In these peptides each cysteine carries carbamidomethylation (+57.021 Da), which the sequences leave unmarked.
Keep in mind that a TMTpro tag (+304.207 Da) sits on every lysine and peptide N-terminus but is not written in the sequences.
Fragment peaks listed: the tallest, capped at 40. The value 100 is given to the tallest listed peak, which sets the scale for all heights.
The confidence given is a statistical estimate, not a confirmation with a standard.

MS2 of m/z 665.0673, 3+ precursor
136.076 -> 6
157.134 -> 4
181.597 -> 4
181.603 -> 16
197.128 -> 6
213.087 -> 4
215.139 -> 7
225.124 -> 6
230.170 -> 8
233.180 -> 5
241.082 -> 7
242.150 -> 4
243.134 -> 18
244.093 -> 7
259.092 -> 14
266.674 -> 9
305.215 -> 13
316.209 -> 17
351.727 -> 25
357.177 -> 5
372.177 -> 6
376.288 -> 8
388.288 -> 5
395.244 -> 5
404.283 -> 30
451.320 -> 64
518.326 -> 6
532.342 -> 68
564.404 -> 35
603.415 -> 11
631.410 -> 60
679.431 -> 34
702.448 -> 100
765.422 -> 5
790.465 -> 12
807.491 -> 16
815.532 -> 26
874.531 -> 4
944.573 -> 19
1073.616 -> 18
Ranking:
1) VQVALEELQDLK | 0.99
Modifications: only the fixed ones | Calculated mass: 1992.1752 Da | Error: +2.4 ppm | Cleavages seen: 11 of 11 | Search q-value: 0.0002 | Organism: Mus musculus | Neutral mass: 1992.180 Da
Identified fragments:
ion	m/z
LE-CO internal	215.139
LE-H2O internal	225.124
EE-H2O internal	241.082
LQ internal	242.150
LE internal	243.134
QD internal	244.093
EE internal	259.092
intact tag	305.215
LQD internal	357.177
LEE internal	372.177
a1	376.288
y4-H2O++	395.244
b1	404.283
y1	451.320
b2	532.342
y2	564.404
a3	603.415
b3	631.410
y3	679.431
b4	702.448
y4-NH3	790.465
y4	807.491
b5	815.532
b6	944.573
b7	1073.616

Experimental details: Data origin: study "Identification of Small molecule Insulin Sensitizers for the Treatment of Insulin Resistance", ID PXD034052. The sample was sourced from Mus musculus. Sample conditions: multiplex: pooled TMTpro-16plex channels of mixed experimental conditions. Peptides were produced with trypsin as the protease. Fragmentation: HCD; instrument: Orbitrap Eclipse.